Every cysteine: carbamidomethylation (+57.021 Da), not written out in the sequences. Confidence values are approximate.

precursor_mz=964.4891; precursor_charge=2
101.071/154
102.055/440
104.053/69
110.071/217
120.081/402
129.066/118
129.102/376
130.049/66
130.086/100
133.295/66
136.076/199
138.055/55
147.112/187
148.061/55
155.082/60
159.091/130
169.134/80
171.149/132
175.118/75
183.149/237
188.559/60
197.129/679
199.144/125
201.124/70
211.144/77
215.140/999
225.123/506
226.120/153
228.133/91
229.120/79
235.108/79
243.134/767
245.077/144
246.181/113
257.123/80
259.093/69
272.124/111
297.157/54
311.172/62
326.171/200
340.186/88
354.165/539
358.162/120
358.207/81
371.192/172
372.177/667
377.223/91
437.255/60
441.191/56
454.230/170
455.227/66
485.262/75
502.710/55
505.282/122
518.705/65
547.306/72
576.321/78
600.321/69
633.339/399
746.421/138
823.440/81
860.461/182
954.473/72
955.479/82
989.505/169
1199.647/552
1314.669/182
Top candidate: EIELEDPIENLGAQMVK 0.50; alternatively EIELEDPIENIGAQMVK 0.50
Leucine and isoleucine cannot be told apart here.
Measured neutral mass: 1926.964 Da
Identified fragments, assuming the first:
imm(Q)	101.071
a1	102.055
imm(M)	104.053
GA internal	129.066
y1-H2O	129.102
y1-NH3	130.086
y1	147.112
PI-CO internal	183.149
PI internal	211.144
a2	215.140
b2-H2O	225.123
NL internal	228.133
b2	243.134
ED internal	245.077
y2	246.181
GAQ internal	257.123
DPI internal	326.171
PIE internal	340.186
b3-H2O	354.165
LED internal	358.162
b3	372.177
y3	377.223
PIEN internal	454.230
b4	485.262
y4	505.282
y5	576.321
y11^2+	600.321
y6	633.339
y7	746.421
y8	860.461
precursor-H2O^2+	955.479
y9	989.505
y11	1199.647
y12	1314.669

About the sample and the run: The proteins underwent trypsin digestion. The instrument in this experiment was Q Exactive Plus; ions were fragmented by HCD.